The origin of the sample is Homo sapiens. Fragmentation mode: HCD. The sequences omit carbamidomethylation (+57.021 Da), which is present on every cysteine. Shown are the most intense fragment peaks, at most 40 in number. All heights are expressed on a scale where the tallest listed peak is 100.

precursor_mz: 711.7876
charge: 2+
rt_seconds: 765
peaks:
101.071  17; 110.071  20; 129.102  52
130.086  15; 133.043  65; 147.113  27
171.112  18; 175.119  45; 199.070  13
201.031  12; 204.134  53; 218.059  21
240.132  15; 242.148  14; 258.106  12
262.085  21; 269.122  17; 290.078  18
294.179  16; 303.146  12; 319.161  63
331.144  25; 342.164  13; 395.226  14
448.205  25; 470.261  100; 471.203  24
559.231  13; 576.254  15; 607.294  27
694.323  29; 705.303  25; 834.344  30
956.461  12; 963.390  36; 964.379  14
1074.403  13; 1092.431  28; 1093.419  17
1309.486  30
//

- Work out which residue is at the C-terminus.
  Lysine, K.

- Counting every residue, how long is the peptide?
  Residue count: 12.

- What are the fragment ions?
  Q immonium: 101.07
y1-H2O: 129.10
y1-NH3: 130.09
C(cam) immonium: 133.04
y1: 147.11
b2: 171.11
y2: 204.13
internal GC: 218.06
internal EQ: 258.11
internal CE-CO: 262.09
internal CE: 290.08
a3: 303.15
y3: 319.16
b3: 331.14
y4: 448.21
y5-NH3: 559.23
y5: 576.25
y6: 705.30
y7: 834.34
y8: 963.39
y9: 1092.43
y11: 1309.49

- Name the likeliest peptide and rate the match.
  1. IGCEEEEQEN(deam)GK, 99%